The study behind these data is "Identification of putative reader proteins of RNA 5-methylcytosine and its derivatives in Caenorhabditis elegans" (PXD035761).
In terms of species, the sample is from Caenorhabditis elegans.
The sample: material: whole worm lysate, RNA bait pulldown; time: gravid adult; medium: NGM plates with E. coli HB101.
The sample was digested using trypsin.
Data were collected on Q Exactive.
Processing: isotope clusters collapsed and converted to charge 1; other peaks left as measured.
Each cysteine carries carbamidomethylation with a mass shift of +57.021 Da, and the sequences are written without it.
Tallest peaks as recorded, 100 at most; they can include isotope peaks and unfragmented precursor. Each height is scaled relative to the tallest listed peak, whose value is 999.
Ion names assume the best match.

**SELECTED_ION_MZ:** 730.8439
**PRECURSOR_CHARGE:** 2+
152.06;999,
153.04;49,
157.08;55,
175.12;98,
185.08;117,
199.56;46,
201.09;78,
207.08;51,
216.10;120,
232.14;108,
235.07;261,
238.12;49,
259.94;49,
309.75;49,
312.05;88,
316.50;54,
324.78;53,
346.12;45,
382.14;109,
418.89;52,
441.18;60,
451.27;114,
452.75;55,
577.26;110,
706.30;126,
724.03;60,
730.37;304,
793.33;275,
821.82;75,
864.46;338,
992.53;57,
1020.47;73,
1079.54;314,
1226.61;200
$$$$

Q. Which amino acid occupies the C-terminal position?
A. R = arginine.

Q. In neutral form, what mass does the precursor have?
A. The expression (m/z − 1.00728) × 2 evaluates to 1459.673 Da.

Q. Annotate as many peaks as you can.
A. y1 +R at 175.12, y3 +YL at 451.27, y7 at 864.46, y8 +Q at 992.53, y9 +S at 1079.54, y10 +F at 1226.61, b2 +M[+15.9949]S at 235.07, b3 +F at 382.14, a2 at 207.08

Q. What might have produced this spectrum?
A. M[+15.9949]SFSQAQDVYLR
Probability correct: 99%

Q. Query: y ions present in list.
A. y1, y3, y7, y8, y9 and y10.